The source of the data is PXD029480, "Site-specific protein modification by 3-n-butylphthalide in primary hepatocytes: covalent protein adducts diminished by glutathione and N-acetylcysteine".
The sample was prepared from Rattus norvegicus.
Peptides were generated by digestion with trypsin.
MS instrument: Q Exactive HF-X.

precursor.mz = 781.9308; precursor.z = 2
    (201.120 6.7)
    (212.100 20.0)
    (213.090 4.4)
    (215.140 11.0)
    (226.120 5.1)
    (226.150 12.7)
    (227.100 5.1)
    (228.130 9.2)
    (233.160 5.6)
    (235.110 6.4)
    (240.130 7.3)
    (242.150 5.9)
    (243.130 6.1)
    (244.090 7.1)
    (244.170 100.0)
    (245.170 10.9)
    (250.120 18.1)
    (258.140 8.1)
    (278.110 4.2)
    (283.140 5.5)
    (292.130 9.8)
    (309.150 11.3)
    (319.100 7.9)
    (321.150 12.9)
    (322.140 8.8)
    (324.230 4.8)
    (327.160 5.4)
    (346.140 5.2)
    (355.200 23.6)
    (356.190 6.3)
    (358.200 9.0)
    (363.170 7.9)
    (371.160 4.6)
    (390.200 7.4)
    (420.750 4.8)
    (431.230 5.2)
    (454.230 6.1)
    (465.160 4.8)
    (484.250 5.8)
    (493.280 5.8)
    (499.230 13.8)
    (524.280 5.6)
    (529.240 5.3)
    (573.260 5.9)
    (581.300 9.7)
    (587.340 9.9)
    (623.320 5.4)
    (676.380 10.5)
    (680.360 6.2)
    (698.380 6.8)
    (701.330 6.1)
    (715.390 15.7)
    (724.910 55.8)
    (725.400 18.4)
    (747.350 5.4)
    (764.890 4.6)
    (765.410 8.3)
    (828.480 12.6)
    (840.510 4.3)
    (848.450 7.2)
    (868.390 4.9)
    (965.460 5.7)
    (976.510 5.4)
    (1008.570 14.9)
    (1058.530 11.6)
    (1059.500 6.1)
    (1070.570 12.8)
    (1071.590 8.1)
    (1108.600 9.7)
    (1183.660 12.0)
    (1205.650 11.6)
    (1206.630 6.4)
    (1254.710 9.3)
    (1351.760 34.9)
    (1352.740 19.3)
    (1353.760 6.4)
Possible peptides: {"NPPALNQLQTLEPK": 0.99}
Mass error: +0.4 ppm | Bond coverage: 9 of 13 | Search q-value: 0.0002 | Source protein: Acyl-coenzyme A thioesterase 8 (Acot8, Q8VHK0) | Protein positions: 192-205 | Protein's organism: Rattus norvegicus | Order taken from the database: N6-Q7, T10-E12, P13-K14
Assignments: 212.100 -> b2, 215.140 -> TL internal, 227.100 -> EP internal, 242.150 -> QL internal, 244.170 -> y2, 292.130 -> b3-NH3, 309.150 -> b3, 355.200 -> y3-H2O, 356.190 -> LNQ internal, 363.170 -> b4-NH3, 484.250 -> NQLQ internal, 493.280 -> b5, 524.280 -> PALNQ internal, 587.340 -> y5, 676.380 -> y12++, 698.380 -> y6-NH3, 715.390 -> y6, 724.910 -> y13++, 828.480 -> y7, 848.450 -> b8, 976.510 -> b9, 1070.570 -> y9, 1183.660 -> y10, 1254.710 -> y11, 1351.760 -> y12